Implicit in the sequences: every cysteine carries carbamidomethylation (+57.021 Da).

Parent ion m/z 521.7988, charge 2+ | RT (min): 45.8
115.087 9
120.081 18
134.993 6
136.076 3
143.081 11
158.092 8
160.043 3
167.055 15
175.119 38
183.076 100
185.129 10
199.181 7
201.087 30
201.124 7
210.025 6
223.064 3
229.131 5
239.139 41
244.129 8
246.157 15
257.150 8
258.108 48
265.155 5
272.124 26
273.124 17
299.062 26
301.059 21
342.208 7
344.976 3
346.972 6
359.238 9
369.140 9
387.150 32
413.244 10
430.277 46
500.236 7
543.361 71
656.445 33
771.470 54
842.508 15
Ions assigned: b2-H2O+ (183.076), y5+ (543.361), y7+ (771.470), internal AAD (258.108), y4+ (430.277), y1+ (175.119), y6+ (656.445), b4+ (387.150), b2+ (201.087), b3+ (272.124), y2+ (246.157), y8+ (842.508), internal AA (143.081), internal IA (185.129), b4-H2O+ (369.140), internal AA-CO (115.087), y3+ (359.238), a3+ (244.129), y1-NH3+ (158.092), b5+ (500.236), y2-NH3+ (229.131)
Best hit: (ac)-SAADIIALAR
Certainty: almost certain
Elemental formula: C45H79N13O15; Monoisotopic mass: 1041.5819 Da; Precursor mass error: +1.1 ppm; Bond coverage: 8 of 9; Neutral mass: 1041.583 Da

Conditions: The sample was obtained from Homo sapiens. Recorded for this sample: run type: fraction series; material: post-mortem brain tissue; clinical group: dementia; fraction: ERLIC fraction 05. Digestion was done with trypsin. Tandem mass spectra were obtained by HCD.